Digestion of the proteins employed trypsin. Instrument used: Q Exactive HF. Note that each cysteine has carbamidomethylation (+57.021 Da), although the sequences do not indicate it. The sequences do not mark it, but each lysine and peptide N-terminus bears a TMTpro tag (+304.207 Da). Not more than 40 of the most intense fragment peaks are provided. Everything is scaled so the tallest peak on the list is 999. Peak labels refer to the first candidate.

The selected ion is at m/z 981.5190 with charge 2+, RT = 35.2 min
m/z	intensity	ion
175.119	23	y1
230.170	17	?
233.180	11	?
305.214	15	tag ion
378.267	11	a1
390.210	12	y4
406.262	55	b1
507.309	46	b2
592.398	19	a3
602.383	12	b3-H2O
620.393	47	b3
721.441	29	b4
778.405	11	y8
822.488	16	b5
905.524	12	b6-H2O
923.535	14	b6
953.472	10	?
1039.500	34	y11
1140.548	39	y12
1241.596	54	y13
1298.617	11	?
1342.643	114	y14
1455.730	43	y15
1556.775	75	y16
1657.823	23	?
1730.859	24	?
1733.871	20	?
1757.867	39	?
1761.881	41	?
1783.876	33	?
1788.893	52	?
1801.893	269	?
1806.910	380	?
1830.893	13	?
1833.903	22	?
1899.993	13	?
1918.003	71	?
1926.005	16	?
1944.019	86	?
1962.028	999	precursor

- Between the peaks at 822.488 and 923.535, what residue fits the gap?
  The gap equals 101.047 and corresponds to threonine (T), which has a residue mass of 101.048.

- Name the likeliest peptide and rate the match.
  TTITTTSSSSTTVGSAR
Match confidence: high

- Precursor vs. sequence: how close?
  The m/z should be 981.5192 in theory, so the error is -0.2 ppm.

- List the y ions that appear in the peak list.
  y1, y4, y8, y11, y12, y13, y14, y15 and y16.

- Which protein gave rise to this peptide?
  Myeloid-associated differentiation marker (Myadm, Q6VBQ5), residues 8 to 24.

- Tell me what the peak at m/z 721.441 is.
  The peak at m/z 721.441 belongs to b4, i.e. the first 4 residues (TTIT), charge 1+.